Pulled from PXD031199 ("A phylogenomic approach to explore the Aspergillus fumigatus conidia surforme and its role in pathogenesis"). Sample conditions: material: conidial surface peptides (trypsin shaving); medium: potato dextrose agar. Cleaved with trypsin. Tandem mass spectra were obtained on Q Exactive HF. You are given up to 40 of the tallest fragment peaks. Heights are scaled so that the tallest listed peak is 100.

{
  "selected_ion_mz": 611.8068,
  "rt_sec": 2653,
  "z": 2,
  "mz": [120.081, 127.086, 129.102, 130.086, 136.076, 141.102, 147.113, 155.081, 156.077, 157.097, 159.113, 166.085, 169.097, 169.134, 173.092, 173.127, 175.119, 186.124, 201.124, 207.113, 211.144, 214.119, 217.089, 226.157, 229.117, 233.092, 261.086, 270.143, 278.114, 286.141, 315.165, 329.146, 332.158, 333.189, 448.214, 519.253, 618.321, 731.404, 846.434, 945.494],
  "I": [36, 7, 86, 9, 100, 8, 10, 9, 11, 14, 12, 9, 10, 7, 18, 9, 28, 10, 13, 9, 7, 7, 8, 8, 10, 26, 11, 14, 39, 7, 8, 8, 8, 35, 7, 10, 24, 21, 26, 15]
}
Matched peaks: 136.076 (Imm-Y), 175.119 (y1), 186.124 (internal-NV-CO), 201.124 (internal-DI-CO), 214.119 (internal-NV), 229.117 (internal-DI), 261.086 (b2-NH3), 278.114 (b2), 286.141 (internal-VAD), 329.146 (internal-NVD), 333.189 (y3), 448.214 (y4), 519.253 (y5), 618.321 (y6), 731.404 (y7), 846.434 (y8), 945.494 (y9)
Candidate peptides:
1. YNVDIVADSAR, very strong
Elemental formula: C52H83N15O19; Monoisotopic mass: 1221.5990 Da; Error: +0.1 ppm; Cleavages seen: 8 of 10; Observed mass: 1221.599 Da; Residues whose order the peaks leave open: Y1-N2, S9-A10